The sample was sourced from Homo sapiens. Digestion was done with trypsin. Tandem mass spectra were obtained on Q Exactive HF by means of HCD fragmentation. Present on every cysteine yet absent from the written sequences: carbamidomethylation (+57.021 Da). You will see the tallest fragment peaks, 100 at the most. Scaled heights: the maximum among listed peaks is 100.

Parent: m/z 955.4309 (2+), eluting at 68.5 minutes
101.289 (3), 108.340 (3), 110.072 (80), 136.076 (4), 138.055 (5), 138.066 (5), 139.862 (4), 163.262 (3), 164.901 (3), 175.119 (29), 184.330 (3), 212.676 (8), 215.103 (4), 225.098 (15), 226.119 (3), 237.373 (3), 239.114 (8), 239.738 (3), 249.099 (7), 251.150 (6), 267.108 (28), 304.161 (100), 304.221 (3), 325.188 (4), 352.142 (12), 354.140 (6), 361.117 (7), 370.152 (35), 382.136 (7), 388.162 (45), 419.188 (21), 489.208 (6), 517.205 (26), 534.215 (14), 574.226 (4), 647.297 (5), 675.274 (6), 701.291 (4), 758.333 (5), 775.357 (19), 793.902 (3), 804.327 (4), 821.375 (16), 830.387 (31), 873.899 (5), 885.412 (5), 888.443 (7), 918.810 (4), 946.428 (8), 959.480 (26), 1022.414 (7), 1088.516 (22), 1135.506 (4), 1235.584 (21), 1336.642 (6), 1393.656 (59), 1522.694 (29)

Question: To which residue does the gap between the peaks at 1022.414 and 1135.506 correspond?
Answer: A gap of 113.092 fits leucine or isoleucine (L/I), residue mass 113.084.

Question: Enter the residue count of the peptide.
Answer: The peptide is 16 residues long.

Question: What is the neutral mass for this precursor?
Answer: A neutral mass of 1908.847 Da follows from (m/z − 1.00728) × 2.

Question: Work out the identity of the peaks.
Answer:
y2 304.161
imm H 110.072
y12 1393.656
b3 388.162
b3-H2O 370.152
y14++ 830.387
y13 1522.694
y1 175.119
int(HE) 267.108
y8 959.480
b4 517.205
y9 1088.516
y10 1235.584
y3 419.188
y6 775.357
y14-H2O++ 821.375
int(SH) 225.098
y4 534.215
parent-H2O++ 946.428
int(HE-CO) 239.114
y7 888.443
b9 1022.414
int(HE-H2O) 249.099
int(SHE) 354.140
y11 1336.642
a4 489.208
b6 675.274
y5 647.297
y6-NH3 758.333
y15++ 873.899
b10 1135.506
imm Y 136.076
b5 574.226
b7-H2O 804.327

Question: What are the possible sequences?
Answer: YSHEGTFEAIQLDDER
Conf.: 0.99
Could also be: -

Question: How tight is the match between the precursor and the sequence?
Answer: Calculated m/z: 955.4318; error: -0.9 ppm.